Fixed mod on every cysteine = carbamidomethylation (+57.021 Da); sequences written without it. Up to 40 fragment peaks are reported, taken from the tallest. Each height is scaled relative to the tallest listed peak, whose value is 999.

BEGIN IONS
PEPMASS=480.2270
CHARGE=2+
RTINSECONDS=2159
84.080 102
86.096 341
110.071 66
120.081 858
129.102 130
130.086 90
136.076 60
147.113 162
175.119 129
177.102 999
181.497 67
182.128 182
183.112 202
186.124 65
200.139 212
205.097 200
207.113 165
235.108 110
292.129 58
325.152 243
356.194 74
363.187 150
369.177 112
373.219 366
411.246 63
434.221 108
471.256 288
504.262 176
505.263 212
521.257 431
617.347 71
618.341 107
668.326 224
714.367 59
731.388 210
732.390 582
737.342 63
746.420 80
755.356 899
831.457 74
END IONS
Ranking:
* GFSFSASEK: 99%
Calculated monoisotopic mass: 958.4396 Da
Share of listed intensity explained: 55%
Cleavages seen: 6 of 8
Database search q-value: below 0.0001
From protein: RNA helicase (TGME49_221660, S8GJH3)
Location: 1422-1430
Species: Toxoplasma gondii
Observed mass: 958.439 Da
Order taken from the database: G1-F2, S7-E8
Fragment ions:
177.10	a2
755.36	y7
120.08	imm(F)
521.26	y5
668.33	y6
205.10	b2
207.11	FS-CO internal
147.11	y1
363.19	y3
129.10	y1-H2O
369.18	y7-H2O 2+
235.11	FS internal
434.22	y4
84.08	imm(K-NH3)
130.09	y1-NH3
737.34	y7-H2O
292.13	b3
Likely co-fragmented peptide: QVNLMPTR, 2+, precursor 479.76. Ions: y1 175.12, y3 373.22, y4 504.26, y5 617.35, y6 731.39

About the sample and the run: organism=Toxoplasma gondii ME49. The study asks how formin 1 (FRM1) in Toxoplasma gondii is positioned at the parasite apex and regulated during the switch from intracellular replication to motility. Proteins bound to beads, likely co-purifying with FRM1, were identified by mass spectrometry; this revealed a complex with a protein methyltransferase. Sample details: strain: ME49; extract: in-gel tryptic digest. Cleavage enzyme: trypsin. The instrument was Orbitrap Eclipse.